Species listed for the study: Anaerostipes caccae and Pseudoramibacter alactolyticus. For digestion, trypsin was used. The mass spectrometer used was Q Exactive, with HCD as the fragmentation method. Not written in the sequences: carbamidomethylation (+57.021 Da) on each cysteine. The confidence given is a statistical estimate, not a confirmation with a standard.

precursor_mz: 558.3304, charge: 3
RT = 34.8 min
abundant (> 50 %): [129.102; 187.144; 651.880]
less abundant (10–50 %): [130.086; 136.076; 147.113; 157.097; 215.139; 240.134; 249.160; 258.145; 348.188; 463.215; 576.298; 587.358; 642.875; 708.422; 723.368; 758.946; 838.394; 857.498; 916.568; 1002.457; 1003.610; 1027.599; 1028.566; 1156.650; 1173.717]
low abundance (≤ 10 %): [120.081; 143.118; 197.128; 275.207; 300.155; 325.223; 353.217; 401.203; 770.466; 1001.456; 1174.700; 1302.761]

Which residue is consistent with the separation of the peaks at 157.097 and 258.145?
Observed 101.048, residue mass 101.048, matched to threonine (T).

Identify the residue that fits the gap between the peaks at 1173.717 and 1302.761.
A difference of 129.044 is observed; it matches glutamate (E), residue mass 129.043.

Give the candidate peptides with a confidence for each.
GVTLEGISGLRPAFKK
Confidence: firm, 99%

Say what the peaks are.
  120.081 imm(F)
  129.102 a2+
  130.086 y1-NH3+
  147.113 y1+
  157.097 b2+
  187.144 TL-CO internal
  197.128 TL-H2O internal
  215.139 TL internal
  240.134 b3-H2O+
  258.145 b3+
  275.207 y2+
  300.155 LEG internal
  353.217 b4-H2O+
  401.203 TLEG internal
  587.358 y11++
  642.875 y12-H2O++
  651.880 y12++
  708.422 y13++
  758.946 y14++
  916.568 y8+
  1003.610 y9+
  1173.717 y11+
  1302.761 y12+
Probably co-isolated: LYDFLDNSK, charge 2, m/z 557.78; its peaks: y3+ 348.188, y4+ 463.215, y5+ 576.298, y6+ 723.368, y7+ 838.394, y8+ 1001.456